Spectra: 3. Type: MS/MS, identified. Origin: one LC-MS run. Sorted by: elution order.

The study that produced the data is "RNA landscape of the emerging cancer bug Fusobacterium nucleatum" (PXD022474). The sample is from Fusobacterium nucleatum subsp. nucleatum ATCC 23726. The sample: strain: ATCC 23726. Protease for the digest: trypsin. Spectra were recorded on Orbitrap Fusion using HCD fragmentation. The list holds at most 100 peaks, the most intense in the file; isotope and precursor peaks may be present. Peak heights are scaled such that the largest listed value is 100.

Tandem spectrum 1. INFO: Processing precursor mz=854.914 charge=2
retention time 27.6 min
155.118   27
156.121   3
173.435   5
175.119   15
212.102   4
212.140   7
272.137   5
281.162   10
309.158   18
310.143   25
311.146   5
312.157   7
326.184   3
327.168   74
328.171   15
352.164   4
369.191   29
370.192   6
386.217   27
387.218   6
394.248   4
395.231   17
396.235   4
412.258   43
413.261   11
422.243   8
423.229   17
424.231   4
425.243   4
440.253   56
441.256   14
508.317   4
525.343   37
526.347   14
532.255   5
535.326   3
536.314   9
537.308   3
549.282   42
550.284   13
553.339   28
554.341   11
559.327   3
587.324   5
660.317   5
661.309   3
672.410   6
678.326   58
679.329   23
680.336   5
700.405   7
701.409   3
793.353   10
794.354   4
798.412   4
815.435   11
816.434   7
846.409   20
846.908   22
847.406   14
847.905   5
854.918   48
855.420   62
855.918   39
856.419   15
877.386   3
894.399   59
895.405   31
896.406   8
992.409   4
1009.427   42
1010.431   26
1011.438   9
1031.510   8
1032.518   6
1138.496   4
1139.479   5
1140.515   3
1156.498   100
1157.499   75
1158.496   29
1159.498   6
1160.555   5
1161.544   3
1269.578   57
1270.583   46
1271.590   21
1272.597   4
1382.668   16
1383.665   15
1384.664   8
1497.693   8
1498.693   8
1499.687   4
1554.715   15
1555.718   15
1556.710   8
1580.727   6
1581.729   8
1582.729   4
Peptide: (+26)-KGDIIFDTDEYPNR (90%)
Identified fragments:
  175.119 y1
  386.217 y3
  549.282 y4
  678.326 y5
  793.353 y6
  894.399 y7
  1009.427 y8
  1156.498 y9
  1269.578 y10
  1382.668 y11
  1497.693 y12
  1554.715 y13
  155.118 b1
  212.140 b2
  327.168 b3
  440.253 b4
  553.339 b5
  700.405 b6
  815.435 b7
  1031.510 b9
  1160.555 b10
  272.137 y2-NH3
  369.191 y3-NH3
  532.255 y4-NH3
  660.317 y5-H2O
  992.409 y8-NH3
  1138.496 y9-H2O
  1139.479 y9-NH3
  309.158 b3-H2O
  310.143 b3-NH3
  422.243 b4-H2O
  423.229 b4-NH3
  535.326 b5-H2O
  536.314 b5-NH3
  798.412 b7-NH3
  412.258 a4
  525.343 a5
  672.410 a6
  846.409 precursor-NH3^2
  854.918 precursor^2
  212.102 int PN
  156.121 b1+i
  311.146 b3-NH3+i
  328.171 b3+i
  370.192 y3-NH3+i
  387.218 y3+i
  413.261 a4+i
  424.231 b4-NH3+i
  441.256 b4+i
  526.347 a5+i
  550.284 y4+i
  554.341 b5+i
  679.329 y5+i
  680.336 y5+2i
  701.409 b6+i
  794.354 y6+i
  816.434 b7+i
  846.908 precursor-NH3^2+i
  847.406 precursor-NH3^2+2i
  847.905 precursor-NH3^2+3i
  855.420 precursor^2+i
  855.918 precursor^2+2i
  856.419 precursor^2+3i
  895.405 y7+i
  896.406 y7+2i
  1010.431 y8+i
  1011.438 y8+2i
  1032.518 b9+i
  1157.499 y9+i
  1158.496 y9+2i
  1159.498 y9+3i
  1270.583 y10+i
  1271.590 y10+2i
  1272.597 y10+3i
  1383.665 y11+i
  1384.664 y11+2i
  1498.693 y12+i
  1499.687 y12+2i
  1555.718 y13+i
  1556.710 y13+2i

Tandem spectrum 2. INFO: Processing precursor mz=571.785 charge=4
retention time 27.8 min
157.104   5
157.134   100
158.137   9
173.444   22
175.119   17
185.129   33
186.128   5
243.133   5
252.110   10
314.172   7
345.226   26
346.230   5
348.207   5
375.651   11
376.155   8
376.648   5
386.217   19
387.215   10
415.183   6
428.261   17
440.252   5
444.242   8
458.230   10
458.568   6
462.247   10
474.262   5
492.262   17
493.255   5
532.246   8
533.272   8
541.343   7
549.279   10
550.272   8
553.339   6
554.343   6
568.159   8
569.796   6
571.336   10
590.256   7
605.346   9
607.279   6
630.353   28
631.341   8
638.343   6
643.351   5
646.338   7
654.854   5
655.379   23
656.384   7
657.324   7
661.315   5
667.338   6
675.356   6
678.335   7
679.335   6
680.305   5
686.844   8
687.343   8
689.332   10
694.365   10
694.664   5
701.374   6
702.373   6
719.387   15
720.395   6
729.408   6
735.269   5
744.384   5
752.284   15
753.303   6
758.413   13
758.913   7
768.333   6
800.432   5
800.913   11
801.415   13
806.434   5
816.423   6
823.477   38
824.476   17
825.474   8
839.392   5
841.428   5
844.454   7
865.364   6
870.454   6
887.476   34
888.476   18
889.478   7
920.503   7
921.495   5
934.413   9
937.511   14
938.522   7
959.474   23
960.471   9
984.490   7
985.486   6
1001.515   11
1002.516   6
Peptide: AIEANNDLAPLHNPANLM(ox)GIR with an aluminium ion in place of three protons (+23.958 Da); the site is not settled (90%)
Identified fragments:
  175.119 y1
  345.226 y3
  492.262 y4
  605.346 y5
  719.387 y6
  887.476 y8
  444.242 y8^2
  1001.515 y9
  569.796 y10^2
  185.129 b2
  314.172 b3
  752.284 b7
  865.364 b8
  428.261 y4-CH4SO
  823.477 y8-CH4SO
  870.454 y8-NH3
  984.490 y9-NH3
  758.413 y14-NH3^2
  157.134 a2
  348.207 int PLH
  462.247 int PLHN
  158.137 a2+i
  346.230 y3+i
  720.395 y6+i
  758.913 y14-NH3^2+i
  824.476 y8-CH4SO+i
  825.474 y8-CH4SO+2i
  888.476 y8+i
  889.478 y8+2i
  985.486 y9-NH3+i
  1002.516 y9+i

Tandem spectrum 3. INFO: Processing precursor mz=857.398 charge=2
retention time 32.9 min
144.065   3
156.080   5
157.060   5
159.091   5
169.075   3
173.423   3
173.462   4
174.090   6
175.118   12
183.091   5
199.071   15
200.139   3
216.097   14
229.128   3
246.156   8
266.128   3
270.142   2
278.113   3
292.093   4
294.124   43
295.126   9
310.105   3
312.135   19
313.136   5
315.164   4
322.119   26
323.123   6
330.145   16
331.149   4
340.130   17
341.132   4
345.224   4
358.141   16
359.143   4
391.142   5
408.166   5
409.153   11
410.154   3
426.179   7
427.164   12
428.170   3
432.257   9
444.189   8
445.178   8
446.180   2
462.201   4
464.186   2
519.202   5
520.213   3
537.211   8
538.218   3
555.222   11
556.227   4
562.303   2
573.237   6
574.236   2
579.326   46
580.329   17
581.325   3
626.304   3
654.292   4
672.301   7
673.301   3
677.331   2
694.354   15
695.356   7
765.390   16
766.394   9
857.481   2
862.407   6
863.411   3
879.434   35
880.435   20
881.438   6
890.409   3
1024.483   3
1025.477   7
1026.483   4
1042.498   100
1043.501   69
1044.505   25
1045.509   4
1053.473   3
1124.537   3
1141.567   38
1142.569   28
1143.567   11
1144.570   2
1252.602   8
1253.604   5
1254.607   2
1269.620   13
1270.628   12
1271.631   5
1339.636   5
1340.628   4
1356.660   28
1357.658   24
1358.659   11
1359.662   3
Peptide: (ac)-EWSQVYNADFSVAR (85%)
Identified fragments:
  175.118 y1
  246.156 y2
  345.224 y3
  432.257 y4
  579.326 y5
  694.354 y6
  765.390 y7
  879.434 y8
  1042.498 y9
  1141.567 y10
  1269.620 y11
  1356.660 y12
  358.141 b2
  445.178 b3
  573.237 b4
  672.301 b5
  229.128 y2-NH3
  562.303 y5-NH3
  677.331 y6-NH3
  862.407 y8-NH3
  1024.483 y9-H2O
  1025.477 y9-NH3
  1124.537 y10-NH3
  1252.602 y11-NH3
  1339.636 y12-NH3
  340.130 b2-H2O
  427.164 b3-H2O
  555.222 b4-H2O
  654.292 b5-H2O
  144.065 a1
  330.145 a2
  216.097 int SQ
  278.113 int YN
  159.091 immonium W
  331.149 a2+i
  341.132 b2-H2O+i
  359.143 b2+i
  428.170 b3-H2O+i
  446.180 b3+i
  556.227 b4-H2O+i
  574.236 b4+i
  580.329 y5+i
  673.301 b5+i
  695.356 y6+i
  766.394 y7+i
  863.411 y8-NH3+i
  880.435 y8+i
  881.438 y8+2i
  1026.483 y9-NH3+i
  1043.501 y9+i
  1044.505 y9+2i
  1045.509 y9+3i
  1142.569 y10+i
  1143.567 y10+2i
  1144.570 y10+3i
  1253.604 y11-NH3+i
  1254.607 y11-NH3+2i
  1270.628 y11+i
  1271.631 y11+2i
  1357.658 y12+i
  1358.659 y12+2i
  1359.662 y12+3i